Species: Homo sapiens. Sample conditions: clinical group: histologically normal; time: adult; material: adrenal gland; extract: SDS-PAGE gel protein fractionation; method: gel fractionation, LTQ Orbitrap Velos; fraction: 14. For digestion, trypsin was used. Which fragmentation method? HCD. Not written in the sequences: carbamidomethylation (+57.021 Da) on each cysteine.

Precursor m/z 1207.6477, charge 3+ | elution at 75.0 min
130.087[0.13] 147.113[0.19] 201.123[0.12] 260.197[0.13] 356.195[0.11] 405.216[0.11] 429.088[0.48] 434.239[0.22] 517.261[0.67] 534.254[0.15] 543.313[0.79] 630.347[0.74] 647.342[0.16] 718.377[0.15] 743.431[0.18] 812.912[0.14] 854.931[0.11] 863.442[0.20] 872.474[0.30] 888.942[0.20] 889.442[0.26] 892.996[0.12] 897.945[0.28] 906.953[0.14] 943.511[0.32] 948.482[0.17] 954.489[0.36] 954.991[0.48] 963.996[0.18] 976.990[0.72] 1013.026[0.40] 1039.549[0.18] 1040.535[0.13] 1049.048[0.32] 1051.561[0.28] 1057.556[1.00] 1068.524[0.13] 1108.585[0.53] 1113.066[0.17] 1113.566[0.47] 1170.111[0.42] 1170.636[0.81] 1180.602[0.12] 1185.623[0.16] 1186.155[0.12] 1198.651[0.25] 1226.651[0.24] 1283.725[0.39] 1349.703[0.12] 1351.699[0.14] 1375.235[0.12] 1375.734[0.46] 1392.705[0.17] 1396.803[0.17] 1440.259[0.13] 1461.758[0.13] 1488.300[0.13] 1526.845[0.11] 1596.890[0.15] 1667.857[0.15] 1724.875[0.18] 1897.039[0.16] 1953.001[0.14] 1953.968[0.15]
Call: IYQELAFSRPQQYTSIVAELLLNAELSPDAIK
Reliability: 99%
PTMs: none
Chemical formula: C165H262N40O51
Theoretical neutral mass: 3619.9138 Da
Cleavages seen: 21 of 31
From protein: Cytochrome P450 11B1, mitochondrial (CYP11B1, P15538)
Position in protein: 274-305
Observed mass: 3619.921 Da
Order not fixed by the main ion series: I1-Q3, F7-R9, P10-Q12, I16-V17, A18-E19, P28-A30
Matched peaks:
y_1-NH3: 130.09
y_1: 147.11
int(SI): 201.12
y_2: 260.20
b_3: 405.22
b_4: 534.25
y_5: 543.31
y_6: 630.35
b_5: 647.34
b_6: 718.38
y_7: 743.43
b_13++: 812.91
b_14++: 863.44
y_8: 872.47
b_15-H2O++: 897.95
b_15++: 906.95
y_9: 943.51
b_16-H2O++: 954.49
b_16-H2O++ iso1: 954.99
b_17++: 1013.03
y_10-H2O: 1039.55
y_10-NH3: 1040.54
y_10: 1057.56
b_9: 1108.59
b_19++: 1113.07
y_11: 1170.64
y_12: 1283.73
b_24++: 1375.24
y_13: 1396.80
b_12: 1461.76
y_15: 1596.89